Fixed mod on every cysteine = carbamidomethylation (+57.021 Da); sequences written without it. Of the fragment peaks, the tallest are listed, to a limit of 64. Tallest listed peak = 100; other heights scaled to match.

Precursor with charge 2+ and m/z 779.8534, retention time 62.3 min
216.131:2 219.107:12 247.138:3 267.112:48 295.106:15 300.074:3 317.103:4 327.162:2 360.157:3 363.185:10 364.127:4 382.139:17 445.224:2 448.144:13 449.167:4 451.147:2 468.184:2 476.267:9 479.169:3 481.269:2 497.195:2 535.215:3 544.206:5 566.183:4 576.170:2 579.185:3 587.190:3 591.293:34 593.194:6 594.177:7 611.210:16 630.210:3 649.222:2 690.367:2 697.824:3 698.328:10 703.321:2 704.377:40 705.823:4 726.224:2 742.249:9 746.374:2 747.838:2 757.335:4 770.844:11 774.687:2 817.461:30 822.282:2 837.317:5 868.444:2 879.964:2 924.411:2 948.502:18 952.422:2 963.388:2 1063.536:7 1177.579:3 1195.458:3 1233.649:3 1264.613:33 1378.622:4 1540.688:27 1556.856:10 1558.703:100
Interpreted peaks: y3 at 363.185, y4 at 476.267, y5 at 591.293, y6 at 704.377, y7 at 817.461, y8 at 948.502, y9 at 1063.536, y10 at 1177.579, y11 at 1264.613, y12 2+ at 698.328, b2 at 295.106, b3 at 382.139, b5 at 611.210, b6 at 742.249, y12-NH3 at 1378.622, b3-H2O at 364.127, b5-H2O at 593.194, b5-NH3 at 594.177, b7-H2O at 837.317, a2 at 267.112, precursor-H2O 2+ at 770.844, precursor at 1558.703, int(DML) at 360.157, int(MSND) at 448.144
Best hit: YMSNDMLLDLTDK (confidence 99%)
PTMs: none | Elemental formula: C66H107N15O24S2 | Mass error: -8.5 ppm | Share of listed intensity explained: 76% | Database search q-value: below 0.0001

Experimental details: The protein sample was treated with trypsin for digestion.